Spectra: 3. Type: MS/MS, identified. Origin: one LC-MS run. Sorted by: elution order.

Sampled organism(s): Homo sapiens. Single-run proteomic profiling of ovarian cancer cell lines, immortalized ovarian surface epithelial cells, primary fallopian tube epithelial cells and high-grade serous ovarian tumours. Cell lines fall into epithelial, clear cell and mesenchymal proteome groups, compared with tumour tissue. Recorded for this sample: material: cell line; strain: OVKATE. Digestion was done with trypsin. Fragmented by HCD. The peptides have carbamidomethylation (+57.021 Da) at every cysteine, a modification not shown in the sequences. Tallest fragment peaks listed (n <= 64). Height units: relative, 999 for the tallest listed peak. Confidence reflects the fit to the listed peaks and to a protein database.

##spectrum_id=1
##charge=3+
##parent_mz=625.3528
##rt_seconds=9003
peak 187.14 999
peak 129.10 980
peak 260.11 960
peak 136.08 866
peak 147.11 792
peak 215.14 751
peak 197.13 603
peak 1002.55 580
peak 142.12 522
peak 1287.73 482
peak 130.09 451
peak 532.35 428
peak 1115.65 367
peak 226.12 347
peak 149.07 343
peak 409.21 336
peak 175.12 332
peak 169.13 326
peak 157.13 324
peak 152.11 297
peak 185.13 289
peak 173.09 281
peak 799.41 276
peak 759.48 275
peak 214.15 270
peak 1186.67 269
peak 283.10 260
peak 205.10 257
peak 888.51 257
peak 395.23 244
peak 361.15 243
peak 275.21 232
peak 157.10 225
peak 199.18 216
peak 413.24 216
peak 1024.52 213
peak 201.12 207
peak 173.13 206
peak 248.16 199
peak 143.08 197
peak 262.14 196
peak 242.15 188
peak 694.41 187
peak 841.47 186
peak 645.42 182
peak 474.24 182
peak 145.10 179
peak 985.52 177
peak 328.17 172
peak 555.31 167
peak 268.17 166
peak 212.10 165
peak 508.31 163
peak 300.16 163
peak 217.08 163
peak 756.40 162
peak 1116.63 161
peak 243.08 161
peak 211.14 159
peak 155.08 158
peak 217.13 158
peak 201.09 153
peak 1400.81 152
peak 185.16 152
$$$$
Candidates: {"LTMQITALNENLGTVKK": "99%"}
Chemical formula: C81H144N22O26S
Cleavages seen: 12 of 16
Peak identities:
m/z 129.10: y1-H2O
m/z 130.09: y1-NH3
m/z 147.11: y1
m/z 187.14: a2
m/z 197.13: b2-H2O
m/z 215.14: b2
m/z 275.21: y2
m/z 328.17: b3-H2O
m/z 361.15: int TMQ
m/z 474.24: b4
m/z 532.35: y5
m/z 645.42: y6
m/z 759.48: y7
m/z 888.51: y8
m/z 985.52: y9-NH3
m/z 1002.55: y9
m/z 1115.65: y10
m/z 1186.67: y11
m/z 1287.73: y12
m/z 1400.81: y13

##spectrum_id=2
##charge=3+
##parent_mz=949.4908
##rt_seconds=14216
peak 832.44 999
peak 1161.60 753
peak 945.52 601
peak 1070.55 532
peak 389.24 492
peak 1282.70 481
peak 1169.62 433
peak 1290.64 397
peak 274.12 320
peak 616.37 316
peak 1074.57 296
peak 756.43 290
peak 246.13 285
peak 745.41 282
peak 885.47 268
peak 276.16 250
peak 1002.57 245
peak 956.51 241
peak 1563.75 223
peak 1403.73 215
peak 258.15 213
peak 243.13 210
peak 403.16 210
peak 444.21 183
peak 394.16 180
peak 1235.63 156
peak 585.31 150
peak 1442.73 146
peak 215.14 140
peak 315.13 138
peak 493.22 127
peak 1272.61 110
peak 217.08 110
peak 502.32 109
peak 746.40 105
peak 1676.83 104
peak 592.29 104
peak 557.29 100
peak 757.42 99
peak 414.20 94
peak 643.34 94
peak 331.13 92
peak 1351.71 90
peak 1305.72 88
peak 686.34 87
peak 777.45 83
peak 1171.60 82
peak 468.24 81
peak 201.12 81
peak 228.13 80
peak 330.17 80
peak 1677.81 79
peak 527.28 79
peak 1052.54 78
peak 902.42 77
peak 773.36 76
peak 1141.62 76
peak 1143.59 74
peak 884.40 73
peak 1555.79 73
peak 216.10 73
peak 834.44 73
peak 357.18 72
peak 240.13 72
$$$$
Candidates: {"KLENTGIEANVLCLESEISENILEK as its M+1 isotope": "90%"}
Chemical formula: C121H205N31O45S
Cleavages seen: 18 of 24
Peak identities:
m/z 201.12: int IS
m/z 215.14: int LE-CO
m/z 216.10: int NT
m/z 217.08: int ES
m/z 228.13: int NI
m/z 243.13: int LE
m/z 246.13: int LC-CO
m/z 258.15: y2-H2O
m/z 274.12: int LC
m/z 276.16: y2
m/z 315.13: int EAN
m/z 330.17: int LES
m/z 331.13: int SEN
m/z 357.18: int LEN
m/z 389.24: y3
m/z 403.16: int CLE
m/z 414.20: int EANV
m/z 444.21: int ISEN
m/z 468.24: b4-NH3
m/z 502.32: y4
m/z 585.31: b11^2
m/z 616.37: y5
m/z 643.34: b6
m/z 745.41: y6
m/z 756.43: b7
m/z 832.44: y7
m/z 885.47: b8
m/z 945.52: y8
m/z 956.51: b9
m/z 1052.54: b10-H2O
m/z 1070.55: b10
m/z 1074.57: y9
m/z 1141.62: a11
m/z 1143.59: y10-H2O
m/z 1161.60: y10
m/z 1169.62: b11
m/z 1282.70: b12
m/z 1290.64: y11
m/z 1403.73: y12
m/z 1442.73: b13
m/z 1563.75: y13
m/z 1676.83: y14

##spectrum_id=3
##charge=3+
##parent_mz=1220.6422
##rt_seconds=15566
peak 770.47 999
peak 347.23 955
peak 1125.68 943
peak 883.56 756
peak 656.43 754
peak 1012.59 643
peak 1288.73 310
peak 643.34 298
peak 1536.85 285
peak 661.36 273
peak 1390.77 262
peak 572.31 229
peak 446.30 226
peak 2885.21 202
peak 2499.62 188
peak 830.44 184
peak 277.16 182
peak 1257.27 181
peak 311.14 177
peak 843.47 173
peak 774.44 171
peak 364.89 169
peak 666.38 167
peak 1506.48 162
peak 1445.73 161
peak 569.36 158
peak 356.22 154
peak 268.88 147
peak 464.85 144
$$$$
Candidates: {"EILASFISGLFNFYEDLYFTYLEINPLVVTK as its M+1 isotope": "90%"}
Chemical formula: C178H260N34O49
Cleavages seen: 12 of 30
Peak identities:
m/z 311.14: int FY
m/z 347.23: y3
m/z 356.22: b3
m/z 446.30: y4
m/z 643.34: b6-H2O
m/z 656.43: y6
m/z 661.36: b6
m/z 770.47: y7
m/z 774.44: b7
m/z 843.47: b8-H2O
m/z 883.56: y8
m/z 1012.59: y9
m/z 1125.68: y10
m/z 1288.73: y11
m/z 1536.85: y13